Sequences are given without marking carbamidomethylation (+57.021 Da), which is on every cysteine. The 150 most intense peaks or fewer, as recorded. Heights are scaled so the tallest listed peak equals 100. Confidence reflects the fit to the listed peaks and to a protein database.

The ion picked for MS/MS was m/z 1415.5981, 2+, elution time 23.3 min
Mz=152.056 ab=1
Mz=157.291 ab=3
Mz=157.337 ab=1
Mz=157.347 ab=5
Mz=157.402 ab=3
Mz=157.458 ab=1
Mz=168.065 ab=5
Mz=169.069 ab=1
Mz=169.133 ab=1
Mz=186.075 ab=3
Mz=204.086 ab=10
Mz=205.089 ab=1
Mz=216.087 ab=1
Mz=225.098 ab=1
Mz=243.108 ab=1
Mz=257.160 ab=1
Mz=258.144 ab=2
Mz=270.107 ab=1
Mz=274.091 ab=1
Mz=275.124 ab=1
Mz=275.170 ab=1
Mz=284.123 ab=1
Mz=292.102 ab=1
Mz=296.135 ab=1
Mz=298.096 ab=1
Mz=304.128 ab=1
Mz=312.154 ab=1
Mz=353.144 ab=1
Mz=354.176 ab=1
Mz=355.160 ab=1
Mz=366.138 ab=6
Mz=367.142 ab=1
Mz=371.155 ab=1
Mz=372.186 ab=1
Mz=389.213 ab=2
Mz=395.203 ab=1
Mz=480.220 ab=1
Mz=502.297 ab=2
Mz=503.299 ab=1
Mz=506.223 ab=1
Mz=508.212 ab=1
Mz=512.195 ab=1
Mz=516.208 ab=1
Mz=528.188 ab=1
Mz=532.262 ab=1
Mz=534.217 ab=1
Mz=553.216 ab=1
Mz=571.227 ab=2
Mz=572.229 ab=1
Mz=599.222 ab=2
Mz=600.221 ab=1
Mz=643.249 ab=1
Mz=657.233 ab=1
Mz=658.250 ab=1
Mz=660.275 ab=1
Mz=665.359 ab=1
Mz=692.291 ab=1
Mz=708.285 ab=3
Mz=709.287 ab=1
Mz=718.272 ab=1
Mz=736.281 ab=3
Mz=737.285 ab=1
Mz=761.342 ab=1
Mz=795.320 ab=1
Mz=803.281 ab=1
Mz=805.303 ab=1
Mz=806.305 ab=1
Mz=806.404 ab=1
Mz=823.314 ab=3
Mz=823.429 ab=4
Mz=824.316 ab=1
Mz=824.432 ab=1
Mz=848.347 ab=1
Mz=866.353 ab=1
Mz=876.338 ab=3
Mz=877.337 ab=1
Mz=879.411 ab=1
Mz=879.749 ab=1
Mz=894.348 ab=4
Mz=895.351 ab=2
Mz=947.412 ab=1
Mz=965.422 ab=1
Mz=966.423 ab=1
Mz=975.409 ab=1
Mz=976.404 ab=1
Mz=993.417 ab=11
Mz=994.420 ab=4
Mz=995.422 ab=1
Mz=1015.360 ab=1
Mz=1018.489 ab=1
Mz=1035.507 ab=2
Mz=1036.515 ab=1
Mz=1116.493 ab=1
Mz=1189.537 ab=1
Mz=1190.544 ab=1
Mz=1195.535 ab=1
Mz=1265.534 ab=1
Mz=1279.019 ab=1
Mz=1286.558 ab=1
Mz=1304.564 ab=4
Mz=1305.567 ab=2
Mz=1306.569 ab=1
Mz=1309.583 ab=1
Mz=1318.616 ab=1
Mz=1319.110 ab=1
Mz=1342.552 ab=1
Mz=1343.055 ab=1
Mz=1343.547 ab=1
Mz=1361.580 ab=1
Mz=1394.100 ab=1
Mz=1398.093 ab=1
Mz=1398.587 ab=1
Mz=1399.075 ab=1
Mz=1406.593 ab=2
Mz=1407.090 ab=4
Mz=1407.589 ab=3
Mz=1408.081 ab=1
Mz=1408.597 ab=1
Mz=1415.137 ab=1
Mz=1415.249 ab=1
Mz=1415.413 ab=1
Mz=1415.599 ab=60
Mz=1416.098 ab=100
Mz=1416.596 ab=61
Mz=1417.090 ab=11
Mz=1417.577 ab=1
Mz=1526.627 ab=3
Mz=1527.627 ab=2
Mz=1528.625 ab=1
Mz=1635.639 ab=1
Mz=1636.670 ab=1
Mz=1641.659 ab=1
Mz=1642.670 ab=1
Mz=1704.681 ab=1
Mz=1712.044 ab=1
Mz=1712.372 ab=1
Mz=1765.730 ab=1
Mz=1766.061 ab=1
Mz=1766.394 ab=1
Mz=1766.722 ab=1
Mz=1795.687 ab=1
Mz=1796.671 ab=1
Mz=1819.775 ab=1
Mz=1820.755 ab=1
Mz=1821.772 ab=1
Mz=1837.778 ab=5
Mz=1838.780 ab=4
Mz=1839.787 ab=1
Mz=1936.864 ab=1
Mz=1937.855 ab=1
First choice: ATECHHSAVPVDGCNCPDGTYLNQK (high)
Modified residues: only the fixed ones
Elemental formula: C115H176N36O42S3
Calculated monoisotopic mass: 2829.1905 Da
Precursor error: -3.1 ppm
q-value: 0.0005
Measured neutral mass: 2829.182 Da
Order not fixed by the main ion series: A1-H5, P10-V11, P17-D18, G19-T20
Annotation: y2 = 275.17, y3 = 389.21, y4 = 502.30, y5 = 665.36, y7 = 823.43, y9 = 1035.51, y10 = 1195.54, y11 = 1309.58, y13 = 1526.63, y14 = 1641.66, y16 = 1837.78, y20^2 = 1116.49, b5 = 599.22, b6 = 736.28, b7 = 823.31, b8 = 894.35, b9 = 993.42, b11 = 1189.54, b12 = 1304.56, b13 = 1361.58, b16 = 1795.69, b24^2 = 1342.55, y2-H2O = 257.16, y2-NH3 = 258.14, y3-NH3 = 372.19, y7-NH3 = 806.40, y9-NH3 = 1018.49, y16-H2O = 1819.78, y16-NH3 = 1820.76, b3-H2O = 284.12, b6-H2O = 718.27, b7-H2O = 805.30, b8-H2O = 876.34, b9-H2O = 975.41, b12-H2O = 1286.56, a5 = 571.23, a6 = 708.29, a7 = 795.32, a8 = 866.35, a9 = 965.42, precursor-H2O^2 = 1406.59, precursor-NH3^2 = 1407.09, precursor^2 = 1415.60, int(HS) = 225.10, int(NQ) = 243.11, int(PDG) = 270.11, int(HH) = 275.12, int(HSA) = 296.14, int(CH) = 298.10, int(PVD) = 312.15, int(PDGT) = 371.16, int(HSAV) = 395.20, int(TECH) = 528.19, int(PDGTY) = 534.22, int(PVDGCN) = 643.25, y4 M+1 = 503.30, a5 M+1 = 572.23, b5 M+1 = 600.22, a6 M+1 = 709.29, b6 M+1 = 737.29, b7-H2O M+1 = 806.31, b7 M+1 = 824.32, y7 M+1 = 824.43, b8-H2O M+1 = 877.34, b8 M+1 = 895.35, a9 M+1 = 966.42, b9 M+1 = 994.42, b9 M+2 = 995.42, y9 M+1 = 1036.52, b11 M+1 = 1190.54, b12 M+1 = 1305.57, b12 M+2 = 1306.57, b24^2 M+1 = 1343.06, b24^2 M+2 = 1343.55, precursor-NH3^2 M+1 = 1407.59, precursor-NH3^2 M+2 = 1408.08, precursor^2 M+1 = 1416.10, precursor^2 M+2 = 1416.60, precursor^2 M+3 = 1417.09, y13 M+1 = 1527.63, y13 M+2 = 1528.63, y14 M+1 = 1642.67, y16-NH3 M+1 = 1821.77, y16 M+1 = 1838.78, y16 M+2 = 1839.79

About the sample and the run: Proteins digested either in solution (ISD) or by protein aggregation capture (PAC); optional plasma pretreatments coded SMSC and RPR; LC-MS/MS proteomics. Protease used: trypsin. The fragments were produced by HCD.